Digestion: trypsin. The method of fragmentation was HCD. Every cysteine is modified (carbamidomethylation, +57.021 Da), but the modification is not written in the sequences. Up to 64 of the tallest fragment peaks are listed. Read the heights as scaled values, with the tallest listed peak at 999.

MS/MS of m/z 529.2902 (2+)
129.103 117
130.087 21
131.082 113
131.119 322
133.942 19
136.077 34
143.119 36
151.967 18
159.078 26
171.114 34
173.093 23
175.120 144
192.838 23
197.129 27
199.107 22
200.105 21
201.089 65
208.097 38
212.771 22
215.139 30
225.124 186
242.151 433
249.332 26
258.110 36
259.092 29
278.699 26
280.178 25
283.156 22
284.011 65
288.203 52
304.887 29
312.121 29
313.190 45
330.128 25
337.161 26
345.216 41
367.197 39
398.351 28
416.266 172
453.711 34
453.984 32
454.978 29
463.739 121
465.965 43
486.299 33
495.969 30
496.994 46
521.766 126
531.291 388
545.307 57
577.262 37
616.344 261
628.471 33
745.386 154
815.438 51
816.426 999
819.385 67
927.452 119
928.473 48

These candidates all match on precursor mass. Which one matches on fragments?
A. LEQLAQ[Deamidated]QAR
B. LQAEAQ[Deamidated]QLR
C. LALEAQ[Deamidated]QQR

Best fit: B
Per candidate, the matched b and y ions number 2 for A, 9 for B and 1 for C.

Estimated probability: 95%
Matched peaks:
* 173.093 = int AE-CO
* 175.120 = y_1
* 200.105 = int QA
* 201.089 = int AE
* 225.124 = b_2-NH3
* 242.151 = b_2
* 258.110 = int Q[Deamidated]Q
* 288.203 = y_2
* 312.121 = int EAQ[Deamidated]-H2O
* 313.190 = b_3
* 330.128 = int EAQ[Deamidated]
* 416.266 = y_3
* 463.739 = y_8-H2O 2+
* 545.307 = y_4
* 616.344 = y_5
* 745.386 = y_6
* 816.426 = y_7
* 927.452 = y_8-NH3